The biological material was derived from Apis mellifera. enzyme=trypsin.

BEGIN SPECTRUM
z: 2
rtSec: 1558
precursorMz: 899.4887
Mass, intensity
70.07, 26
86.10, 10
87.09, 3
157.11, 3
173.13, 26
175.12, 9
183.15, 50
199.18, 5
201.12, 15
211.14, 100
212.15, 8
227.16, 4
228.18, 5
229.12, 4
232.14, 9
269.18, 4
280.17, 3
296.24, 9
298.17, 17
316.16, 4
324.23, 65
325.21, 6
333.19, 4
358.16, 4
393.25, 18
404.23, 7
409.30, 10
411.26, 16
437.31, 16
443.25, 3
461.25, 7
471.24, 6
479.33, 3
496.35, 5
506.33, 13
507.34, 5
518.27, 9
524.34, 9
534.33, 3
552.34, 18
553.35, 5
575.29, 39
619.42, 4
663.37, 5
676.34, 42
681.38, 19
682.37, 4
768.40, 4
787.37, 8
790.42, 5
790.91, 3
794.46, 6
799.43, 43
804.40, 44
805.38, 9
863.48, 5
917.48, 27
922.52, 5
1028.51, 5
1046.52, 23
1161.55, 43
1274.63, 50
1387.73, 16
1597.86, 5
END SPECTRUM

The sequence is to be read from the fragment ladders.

With a charge of 2+, the precursor at m/z 899.4887 amounts to 1796.963 Da as a neutral molecule.

y ladder, read from the C-terminal end, beginning with water plus a proton (19.018):
y1 175.12: +156.10 = R
y2 232.14: +57.02 = G
y3 333.19: +101.05 = T
y4 404.23: +71.04 = A
y5 461.25: +57.02 = G
y6 518.27: +57.02 = G
y7 575.29: +57.02 = G
y8 676.34: +101.05 = T
y9 804.40: +128.06 = Q
y10 917.48: +113.08 = L/I
y11 1046.52: +129.04 = E
y12 1161.55: +115.03 = D
y13 1274.63: +113.08 = L/I
y14 1387.73: +113.10 = L/I
y16 1597.86: +210.13 = possibly L/I + P
Step from the final y ion to the whole peptide (MH+): 200.11 = possibly L/I + S, or T + V

The b series is read from the N-terminus and starts from a proton (1.007):
b2 201.12: +200.11 = possibly L/I + S, or T + V
b3 298.17: +97.05 = P
b4 411.26: +113.09 = L/I
b5 524.34: +113.08 = L/I

Sequence with mass gaps: <gap 200.11>PLLLDELQTGGGATGR. Any L could be I.

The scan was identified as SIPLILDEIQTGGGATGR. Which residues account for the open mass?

The gap of 200.11 is SI, calculated 200.116.
Whole peptide: calculated 1796.963 Da, measured 1796.963.

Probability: 99%
Peak labels: 211.14 is IP internal; 324.23 is IPL internal; 183.15 is IP-CO internal; 1274.63 is y13; 804.40 is y9; 799.43 is y16++; 1161.55 is y12; 676.34 is y8; 575.29 is y7; 917.48 is y10; 70.07 is immonium P; 173.13 is a2; 1046.52 is y11; 681.38 is PLILDE internal; 393.25 is b4-H2O; 552.34 is PLILD internal; 298.17 is b3; 437.31 is IPLI internal; 411.26 is b4; 1387.73 is y14; 201.12 is b2; 506.33 is b5-H2O; 86.10 is immonium L/I; 232.14 is y2; 518.27 is y6; 524.34 is b5; 175.12 is y1; 787.37 is y9-NH3; 212.15 is IP internal isotope; 404.23 is y4; 461.25 is y5; 471.24 is ILDE internal; 863.48 is b8-H2O; 1597.86 is y16; 790.42 is y16-H2O++; 507.34 is b5-H2O isotope; 1028.51 is y11-H2O; 553.35 is PLILD internal isotope; 496.35 is a5; 229.12 is LD internal; 358.16 is LDE internal; 316.16 is y3-NH3; 619.42 is b6-H2O; 333.19 is y3; 790.91 is y16-NH3++; 157.11 is y1-H2O; 280.17 is b3-H2O